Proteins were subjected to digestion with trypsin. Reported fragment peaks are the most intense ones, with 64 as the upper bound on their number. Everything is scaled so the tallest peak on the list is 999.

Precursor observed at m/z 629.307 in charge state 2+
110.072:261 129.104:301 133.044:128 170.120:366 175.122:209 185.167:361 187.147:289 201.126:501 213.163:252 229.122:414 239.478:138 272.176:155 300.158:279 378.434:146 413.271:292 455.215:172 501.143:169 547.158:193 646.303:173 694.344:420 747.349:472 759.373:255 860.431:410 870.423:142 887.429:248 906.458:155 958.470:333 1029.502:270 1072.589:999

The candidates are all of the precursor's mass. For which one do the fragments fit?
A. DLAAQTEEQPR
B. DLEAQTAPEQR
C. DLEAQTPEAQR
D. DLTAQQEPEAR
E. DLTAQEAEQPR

Select A (DLAAQTEEQPR).

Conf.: secure, 99%
Peak annotations:
175.122 → y1
201.126 → a2
229.122 → b2
272.176 → y2
300.158 → b3
759.373 → y6
870.423 → y7-NH3
887.429 → y7
958.470 → y8
1029.502 → y9